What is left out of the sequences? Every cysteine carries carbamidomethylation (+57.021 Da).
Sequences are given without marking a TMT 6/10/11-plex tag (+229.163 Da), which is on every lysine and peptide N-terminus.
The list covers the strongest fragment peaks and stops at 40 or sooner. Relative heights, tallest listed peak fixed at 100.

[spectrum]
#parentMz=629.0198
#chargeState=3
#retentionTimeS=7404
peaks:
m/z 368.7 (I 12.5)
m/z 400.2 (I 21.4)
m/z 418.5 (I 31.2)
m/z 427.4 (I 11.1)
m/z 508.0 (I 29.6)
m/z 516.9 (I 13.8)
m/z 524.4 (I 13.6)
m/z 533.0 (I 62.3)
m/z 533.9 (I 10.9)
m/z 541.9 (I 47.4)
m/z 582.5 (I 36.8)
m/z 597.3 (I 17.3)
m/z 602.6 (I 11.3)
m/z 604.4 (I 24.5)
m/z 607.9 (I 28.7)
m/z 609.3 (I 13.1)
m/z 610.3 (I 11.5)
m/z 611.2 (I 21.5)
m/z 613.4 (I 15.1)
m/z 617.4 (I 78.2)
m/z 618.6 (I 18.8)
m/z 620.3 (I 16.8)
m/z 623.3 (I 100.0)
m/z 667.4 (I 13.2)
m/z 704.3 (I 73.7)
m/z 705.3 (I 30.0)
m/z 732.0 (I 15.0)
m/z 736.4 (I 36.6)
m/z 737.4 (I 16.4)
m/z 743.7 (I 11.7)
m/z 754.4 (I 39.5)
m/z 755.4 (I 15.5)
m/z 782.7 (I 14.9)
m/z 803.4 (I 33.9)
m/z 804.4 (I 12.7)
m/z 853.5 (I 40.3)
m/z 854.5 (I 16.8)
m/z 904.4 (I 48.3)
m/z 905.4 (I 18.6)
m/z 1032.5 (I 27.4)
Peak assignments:
* 400.2 = b(2)
* 427.4 = b(7)^2+
* 516.9 = y(9)^2+
* 533.0 = b(9)-H2O^2+
* 541.9 = b(9)^2+
* 582.5 = b(10)-H2O^2+
* 617.4 = y(5)
* 618.6 = y(5) isotope
* 623.3 = precursor-H2O^3+
* 667.4 = b(5)
* 704.3 = y(6)
* 705.3 = y(6) isotope
* 732.0 = b(13)^2+
* 736.4 = b(6)-H2O
* 737.4 = b(6)-H2O isotope
* 743.7 = y(14)^2+
* 754.4 = b(6)
* 755.4 = b(6) isotope
* 782.7 = b(14)^2+
* 803.4 = y(7)
* 804.4 = y(7) isotope
* 853.5 = b(7)
* 854.5 = b(7) isotope
* 904.4 = y(8)
* 905.4 = y(8) isotope
* 1032.5 = y(9)
ID: AVPLGSVQTVSGHTFR - 0.99
Modified residues: only the fixed ones | Error: -2.4 ppm | Explained intensity: 77% | Cleavages seen: 10 of 15 | Protein match: O-phosphoseryl-tRNA(Sec) selenium transferase (Sepsecs, A6IJH3) | Taxon: Rattus norvegicus

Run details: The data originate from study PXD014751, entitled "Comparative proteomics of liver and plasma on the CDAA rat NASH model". The biological material was derived from Rattus norvegicus. Sample conditions: strain: Han Wistar (RjHan:WI); time: 12 weeks on diet; diet: CDAA and CSAA animals mixed in one TMT plex. The enzyme used for digestion was trypsin. The instrument in this experiment was Orbitrap Fusion Lumos; ions were fragmented by CID. Fragment masses are of low resolution, good to about 0.5 m/z.